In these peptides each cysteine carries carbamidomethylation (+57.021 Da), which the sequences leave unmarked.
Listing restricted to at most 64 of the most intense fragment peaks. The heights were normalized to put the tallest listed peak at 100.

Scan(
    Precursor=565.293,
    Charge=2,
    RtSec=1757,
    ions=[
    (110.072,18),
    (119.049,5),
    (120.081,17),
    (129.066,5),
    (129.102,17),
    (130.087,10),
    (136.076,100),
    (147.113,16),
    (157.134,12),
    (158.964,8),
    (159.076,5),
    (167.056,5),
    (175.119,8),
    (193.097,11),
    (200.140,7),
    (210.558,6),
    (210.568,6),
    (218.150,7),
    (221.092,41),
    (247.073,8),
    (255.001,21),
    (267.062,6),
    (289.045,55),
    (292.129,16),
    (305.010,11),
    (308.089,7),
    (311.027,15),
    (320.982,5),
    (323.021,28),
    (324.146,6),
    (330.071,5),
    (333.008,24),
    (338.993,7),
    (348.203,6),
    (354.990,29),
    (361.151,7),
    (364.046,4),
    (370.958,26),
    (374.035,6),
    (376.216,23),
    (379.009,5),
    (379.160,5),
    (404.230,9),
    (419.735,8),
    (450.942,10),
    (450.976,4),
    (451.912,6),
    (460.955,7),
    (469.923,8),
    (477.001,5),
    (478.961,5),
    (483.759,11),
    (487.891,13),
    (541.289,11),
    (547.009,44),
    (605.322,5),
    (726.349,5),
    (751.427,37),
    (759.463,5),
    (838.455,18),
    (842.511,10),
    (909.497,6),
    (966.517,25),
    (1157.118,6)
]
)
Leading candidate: YGASPLHWAK
Chance of being right: 99%
Alternative assignments: nothing close
Chemical formula: C54H76N14O13; Share of listed intensity explained: 49%; Cleavages seen: 8 of 9; Protein match: 85/88 kDa calcium-independent phospholipase A2 (Pla2g6, P97819); Position in protein: 286-295; Organism: Mus musculus; Precursor neutral mass: 1128.571 Da
What each peak is:
147.113 y1
218.150 y2
404.230 y3
541.289 y4
751.427 y6
376.216 y6^2+
838.455 y7
419.735 y7^2+
909.497 y8
966.517 y9
483.759 y9^2+
221.092 b2
292.129 b3
379.160 b4
726.349 b7
129.102 y1-H2O
130.087 y1-NH3
200.140 y2-H2O
361.151 b4-H2O
193.097 a2
129.066 int GA
159.076 int AS
324.146 int HW
348.203 int PLH
605.322 int PLHWA
110.072 imm H
136.076 imm Y

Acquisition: Taxon: Mus musculus. Recorded for this sample: strain: N2a; material: cell lysate; treatment: IgG control pull-down; medium: DMEM with 10% fetal bovine serum; extract: co-immunoprecipitation, in-gel trypsin digest. The digestion used trypsin. Which instrument and fragmentation? Q Exactive and HCD.